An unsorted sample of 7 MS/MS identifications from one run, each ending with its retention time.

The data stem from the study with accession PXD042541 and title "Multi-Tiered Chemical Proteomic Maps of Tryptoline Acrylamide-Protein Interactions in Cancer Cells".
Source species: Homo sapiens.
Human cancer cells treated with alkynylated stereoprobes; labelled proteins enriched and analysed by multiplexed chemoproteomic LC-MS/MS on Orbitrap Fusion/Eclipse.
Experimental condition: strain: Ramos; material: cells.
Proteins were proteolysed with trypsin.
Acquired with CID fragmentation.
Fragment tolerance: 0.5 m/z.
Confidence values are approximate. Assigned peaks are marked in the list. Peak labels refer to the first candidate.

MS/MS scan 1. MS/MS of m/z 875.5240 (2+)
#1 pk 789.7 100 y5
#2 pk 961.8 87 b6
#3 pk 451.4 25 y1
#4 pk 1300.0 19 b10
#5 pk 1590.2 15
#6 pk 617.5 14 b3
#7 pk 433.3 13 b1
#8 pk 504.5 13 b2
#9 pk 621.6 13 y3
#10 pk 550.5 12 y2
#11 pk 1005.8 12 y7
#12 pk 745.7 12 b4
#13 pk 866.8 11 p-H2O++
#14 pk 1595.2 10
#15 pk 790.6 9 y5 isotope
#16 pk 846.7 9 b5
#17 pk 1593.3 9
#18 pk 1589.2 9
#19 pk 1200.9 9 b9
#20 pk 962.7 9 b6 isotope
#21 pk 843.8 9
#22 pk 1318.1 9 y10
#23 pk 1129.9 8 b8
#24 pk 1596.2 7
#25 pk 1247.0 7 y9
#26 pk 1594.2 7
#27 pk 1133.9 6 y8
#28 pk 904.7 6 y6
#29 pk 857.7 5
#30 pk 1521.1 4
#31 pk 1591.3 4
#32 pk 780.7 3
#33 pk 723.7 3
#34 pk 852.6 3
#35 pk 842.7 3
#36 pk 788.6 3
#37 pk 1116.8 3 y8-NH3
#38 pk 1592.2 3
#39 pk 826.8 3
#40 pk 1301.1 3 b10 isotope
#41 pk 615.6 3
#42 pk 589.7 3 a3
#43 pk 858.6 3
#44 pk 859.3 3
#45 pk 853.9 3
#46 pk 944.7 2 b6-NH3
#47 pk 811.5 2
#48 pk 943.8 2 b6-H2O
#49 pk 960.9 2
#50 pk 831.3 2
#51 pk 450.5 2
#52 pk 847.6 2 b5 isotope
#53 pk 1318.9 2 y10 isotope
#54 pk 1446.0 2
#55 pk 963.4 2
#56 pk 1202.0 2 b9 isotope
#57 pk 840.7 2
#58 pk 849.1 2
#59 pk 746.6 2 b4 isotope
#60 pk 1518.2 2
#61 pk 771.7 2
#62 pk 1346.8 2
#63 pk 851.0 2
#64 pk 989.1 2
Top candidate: (+304.21)-QALQTDPAAVK(+304.21) (near certain, 99%)
tR = 37.9 min

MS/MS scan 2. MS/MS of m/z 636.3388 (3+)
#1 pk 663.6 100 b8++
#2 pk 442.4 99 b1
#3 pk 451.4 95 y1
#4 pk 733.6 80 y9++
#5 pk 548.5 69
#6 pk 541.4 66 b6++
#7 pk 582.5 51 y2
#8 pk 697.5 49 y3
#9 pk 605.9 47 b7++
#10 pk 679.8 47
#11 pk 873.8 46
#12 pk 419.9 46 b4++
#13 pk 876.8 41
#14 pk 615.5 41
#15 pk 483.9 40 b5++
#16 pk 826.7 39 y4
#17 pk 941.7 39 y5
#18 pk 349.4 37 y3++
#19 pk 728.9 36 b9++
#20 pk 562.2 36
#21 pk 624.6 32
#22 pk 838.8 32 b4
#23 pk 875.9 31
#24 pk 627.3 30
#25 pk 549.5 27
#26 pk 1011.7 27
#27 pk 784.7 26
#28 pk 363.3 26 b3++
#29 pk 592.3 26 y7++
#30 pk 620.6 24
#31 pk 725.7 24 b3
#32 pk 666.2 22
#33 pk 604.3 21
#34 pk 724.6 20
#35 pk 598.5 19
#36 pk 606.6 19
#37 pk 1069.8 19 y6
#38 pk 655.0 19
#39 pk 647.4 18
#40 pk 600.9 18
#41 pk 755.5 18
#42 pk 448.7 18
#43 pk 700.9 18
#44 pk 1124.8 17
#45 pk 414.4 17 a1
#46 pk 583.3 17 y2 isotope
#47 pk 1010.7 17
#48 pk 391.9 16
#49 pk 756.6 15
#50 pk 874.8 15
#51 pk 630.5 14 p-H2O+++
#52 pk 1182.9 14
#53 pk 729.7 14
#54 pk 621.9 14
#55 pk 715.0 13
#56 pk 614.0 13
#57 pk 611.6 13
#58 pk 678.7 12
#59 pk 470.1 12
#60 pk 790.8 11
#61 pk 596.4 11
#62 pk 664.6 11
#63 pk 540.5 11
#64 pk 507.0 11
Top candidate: (+304.21)-HPWLQDEDMK(+304.21) (near certain, 99%)
tR = 39.9 min

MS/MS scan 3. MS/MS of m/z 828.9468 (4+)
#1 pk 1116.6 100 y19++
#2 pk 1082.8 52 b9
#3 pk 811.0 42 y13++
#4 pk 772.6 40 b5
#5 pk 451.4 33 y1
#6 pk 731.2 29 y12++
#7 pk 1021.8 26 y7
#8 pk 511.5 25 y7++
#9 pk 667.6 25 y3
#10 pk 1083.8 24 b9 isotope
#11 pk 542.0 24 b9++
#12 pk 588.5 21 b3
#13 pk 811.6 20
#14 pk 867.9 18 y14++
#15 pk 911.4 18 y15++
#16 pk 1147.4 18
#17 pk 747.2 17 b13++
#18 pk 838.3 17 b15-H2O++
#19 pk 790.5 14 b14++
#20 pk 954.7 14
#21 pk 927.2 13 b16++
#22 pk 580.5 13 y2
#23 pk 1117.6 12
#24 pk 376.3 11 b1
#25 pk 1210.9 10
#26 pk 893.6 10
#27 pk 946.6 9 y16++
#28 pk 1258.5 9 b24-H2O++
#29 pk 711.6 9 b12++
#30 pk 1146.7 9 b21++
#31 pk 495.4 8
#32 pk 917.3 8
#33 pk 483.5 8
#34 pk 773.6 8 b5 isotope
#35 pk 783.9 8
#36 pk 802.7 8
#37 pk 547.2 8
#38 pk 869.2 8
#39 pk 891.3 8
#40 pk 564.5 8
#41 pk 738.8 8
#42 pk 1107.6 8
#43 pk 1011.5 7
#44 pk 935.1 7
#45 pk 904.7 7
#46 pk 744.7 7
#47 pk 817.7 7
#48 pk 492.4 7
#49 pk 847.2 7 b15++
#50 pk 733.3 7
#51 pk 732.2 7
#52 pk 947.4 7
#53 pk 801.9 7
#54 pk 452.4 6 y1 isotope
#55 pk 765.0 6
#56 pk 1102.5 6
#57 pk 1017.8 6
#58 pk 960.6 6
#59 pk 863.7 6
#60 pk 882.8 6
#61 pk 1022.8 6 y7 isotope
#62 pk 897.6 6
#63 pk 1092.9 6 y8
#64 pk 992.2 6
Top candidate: (+304.21)-APDPSPGGVPLEASLC(+57.02)PASLAPSGISEK(+304.21) (near certain, 99%)
tR = 121.3 min

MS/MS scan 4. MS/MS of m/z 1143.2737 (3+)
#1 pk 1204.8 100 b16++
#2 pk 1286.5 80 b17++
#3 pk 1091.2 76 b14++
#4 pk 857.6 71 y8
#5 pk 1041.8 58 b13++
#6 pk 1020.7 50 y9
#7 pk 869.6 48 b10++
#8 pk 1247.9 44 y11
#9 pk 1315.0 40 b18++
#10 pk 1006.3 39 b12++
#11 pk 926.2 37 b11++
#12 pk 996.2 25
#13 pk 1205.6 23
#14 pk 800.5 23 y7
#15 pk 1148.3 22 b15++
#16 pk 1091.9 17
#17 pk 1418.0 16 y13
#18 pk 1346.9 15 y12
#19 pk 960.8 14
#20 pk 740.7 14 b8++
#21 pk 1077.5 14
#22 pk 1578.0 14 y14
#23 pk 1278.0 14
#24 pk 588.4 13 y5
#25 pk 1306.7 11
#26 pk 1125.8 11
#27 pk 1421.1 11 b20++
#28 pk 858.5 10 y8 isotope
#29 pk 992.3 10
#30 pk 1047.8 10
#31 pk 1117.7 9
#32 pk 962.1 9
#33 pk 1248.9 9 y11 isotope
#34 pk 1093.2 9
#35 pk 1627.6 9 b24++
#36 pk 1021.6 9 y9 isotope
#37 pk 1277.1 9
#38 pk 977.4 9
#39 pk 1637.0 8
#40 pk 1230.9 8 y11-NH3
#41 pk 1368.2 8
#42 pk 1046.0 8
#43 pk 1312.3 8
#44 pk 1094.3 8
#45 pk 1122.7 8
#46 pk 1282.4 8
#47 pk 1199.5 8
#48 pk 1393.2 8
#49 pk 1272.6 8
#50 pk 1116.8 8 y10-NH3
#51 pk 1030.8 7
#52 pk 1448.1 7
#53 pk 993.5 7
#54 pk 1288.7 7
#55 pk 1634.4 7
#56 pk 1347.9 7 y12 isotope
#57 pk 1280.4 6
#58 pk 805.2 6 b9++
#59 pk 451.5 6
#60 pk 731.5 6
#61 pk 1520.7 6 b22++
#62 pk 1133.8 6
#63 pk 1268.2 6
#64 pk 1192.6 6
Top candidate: (+304.21)-EK(+304.21)ITAQSIEELC(+57.02)AVNLYGPDAQVDR (near certain, 99%)
tR = 106.8 min

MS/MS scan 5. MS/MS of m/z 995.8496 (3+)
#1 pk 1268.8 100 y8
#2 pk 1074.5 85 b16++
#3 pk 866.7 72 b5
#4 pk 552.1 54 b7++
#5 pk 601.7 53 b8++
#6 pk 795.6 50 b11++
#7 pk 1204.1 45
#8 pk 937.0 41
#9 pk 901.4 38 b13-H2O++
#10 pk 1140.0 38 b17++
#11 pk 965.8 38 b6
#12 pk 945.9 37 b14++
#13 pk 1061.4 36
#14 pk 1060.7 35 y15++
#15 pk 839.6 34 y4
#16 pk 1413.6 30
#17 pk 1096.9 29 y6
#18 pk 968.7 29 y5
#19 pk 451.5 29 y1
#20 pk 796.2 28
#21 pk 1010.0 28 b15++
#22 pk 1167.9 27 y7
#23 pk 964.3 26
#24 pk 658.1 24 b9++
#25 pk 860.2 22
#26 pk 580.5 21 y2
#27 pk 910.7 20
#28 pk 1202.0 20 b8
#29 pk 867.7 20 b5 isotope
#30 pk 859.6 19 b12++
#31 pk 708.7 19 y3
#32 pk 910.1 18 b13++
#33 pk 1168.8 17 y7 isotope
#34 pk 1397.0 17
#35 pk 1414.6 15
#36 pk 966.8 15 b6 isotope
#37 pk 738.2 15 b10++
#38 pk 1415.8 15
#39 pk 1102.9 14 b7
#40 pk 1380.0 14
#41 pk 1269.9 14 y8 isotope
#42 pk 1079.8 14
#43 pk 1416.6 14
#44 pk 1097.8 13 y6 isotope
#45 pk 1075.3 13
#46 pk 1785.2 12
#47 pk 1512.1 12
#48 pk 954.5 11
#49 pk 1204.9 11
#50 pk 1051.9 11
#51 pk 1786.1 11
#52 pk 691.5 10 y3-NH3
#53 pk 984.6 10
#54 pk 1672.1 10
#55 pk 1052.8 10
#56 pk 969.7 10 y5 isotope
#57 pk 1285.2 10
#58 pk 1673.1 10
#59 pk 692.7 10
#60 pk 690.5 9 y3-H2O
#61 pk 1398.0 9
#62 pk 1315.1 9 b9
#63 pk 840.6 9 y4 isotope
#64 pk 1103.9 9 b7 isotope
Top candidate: (+304.21)-LLGYDVHVLC(+57.02)DQTAQEMQEK(+304.21) (near certain, 99%)
tR = 100.2 min

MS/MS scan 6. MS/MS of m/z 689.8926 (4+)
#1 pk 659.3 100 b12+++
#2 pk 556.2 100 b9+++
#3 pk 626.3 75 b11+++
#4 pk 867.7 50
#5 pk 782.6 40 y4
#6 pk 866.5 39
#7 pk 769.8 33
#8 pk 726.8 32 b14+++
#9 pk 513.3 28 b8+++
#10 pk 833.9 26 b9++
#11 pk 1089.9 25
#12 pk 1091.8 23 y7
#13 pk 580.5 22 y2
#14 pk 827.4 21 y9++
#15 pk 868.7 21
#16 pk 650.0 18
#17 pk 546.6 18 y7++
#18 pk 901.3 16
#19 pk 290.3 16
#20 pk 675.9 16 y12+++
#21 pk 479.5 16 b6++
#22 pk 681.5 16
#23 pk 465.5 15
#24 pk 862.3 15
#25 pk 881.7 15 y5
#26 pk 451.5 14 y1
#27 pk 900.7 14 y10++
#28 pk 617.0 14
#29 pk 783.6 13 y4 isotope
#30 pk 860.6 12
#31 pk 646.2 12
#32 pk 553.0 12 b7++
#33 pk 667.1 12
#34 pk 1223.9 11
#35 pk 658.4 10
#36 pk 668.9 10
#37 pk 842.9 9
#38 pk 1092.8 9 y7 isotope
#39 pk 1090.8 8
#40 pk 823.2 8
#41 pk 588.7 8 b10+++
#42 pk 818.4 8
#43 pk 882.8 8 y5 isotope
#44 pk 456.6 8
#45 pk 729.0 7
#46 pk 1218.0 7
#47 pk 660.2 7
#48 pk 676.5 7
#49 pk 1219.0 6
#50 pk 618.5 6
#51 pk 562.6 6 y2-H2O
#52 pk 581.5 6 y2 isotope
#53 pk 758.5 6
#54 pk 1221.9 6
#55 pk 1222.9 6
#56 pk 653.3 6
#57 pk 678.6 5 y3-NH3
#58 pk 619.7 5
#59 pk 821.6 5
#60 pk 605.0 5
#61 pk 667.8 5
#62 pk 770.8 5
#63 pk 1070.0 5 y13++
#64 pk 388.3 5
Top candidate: (+304.21)-SVQNSHFK(+304.21)EPLVSDEK(+304.21) (near certain, 99%)
tR = 34.0 min

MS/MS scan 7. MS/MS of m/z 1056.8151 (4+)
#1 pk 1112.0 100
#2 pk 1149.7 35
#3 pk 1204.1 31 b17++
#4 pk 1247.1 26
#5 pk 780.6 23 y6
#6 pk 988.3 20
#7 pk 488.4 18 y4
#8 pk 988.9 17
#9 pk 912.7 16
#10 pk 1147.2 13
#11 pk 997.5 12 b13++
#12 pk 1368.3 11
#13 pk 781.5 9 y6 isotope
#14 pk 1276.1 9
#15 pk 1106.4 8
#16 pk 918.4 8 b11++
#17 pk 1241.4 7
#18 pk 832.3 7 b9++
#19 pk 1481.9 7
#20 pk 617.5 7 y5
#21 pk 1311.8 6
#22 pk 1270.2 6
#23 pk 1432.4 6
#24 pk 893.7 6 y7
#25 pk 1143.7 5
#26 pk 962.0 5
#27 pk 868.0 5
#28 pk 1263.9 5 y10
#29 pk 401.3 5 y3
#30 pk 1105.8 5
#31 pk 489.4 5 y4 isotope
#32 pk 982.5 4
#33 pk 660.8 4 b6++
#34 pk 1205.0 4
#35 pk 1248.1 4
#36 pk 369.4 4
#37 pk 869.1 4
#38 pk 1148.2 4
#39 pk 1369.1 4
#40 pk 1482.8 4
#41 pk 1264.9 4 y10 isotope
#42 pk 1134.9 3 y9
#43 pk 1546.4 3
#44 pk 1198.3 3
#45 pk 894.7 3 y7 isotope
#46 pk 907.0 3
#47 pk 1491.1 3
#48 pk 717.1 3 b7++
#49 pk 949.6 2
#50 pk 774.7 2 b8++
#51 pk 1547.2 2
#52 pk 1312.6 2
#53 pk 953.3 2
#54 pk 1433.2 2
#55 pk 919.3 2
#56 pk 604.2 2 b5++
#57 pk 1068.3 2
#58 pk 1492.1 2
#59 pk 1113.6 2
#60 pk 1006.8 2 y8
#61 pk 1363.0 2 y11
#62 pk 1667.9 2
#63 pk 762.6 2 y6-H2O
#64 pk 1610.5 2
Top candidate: (+304.21)-K(+304.21)PC(+57.02)VLILDDATSALDANSQLQVEQLLYESPER (near certain, 99%)
tR = 160.7 min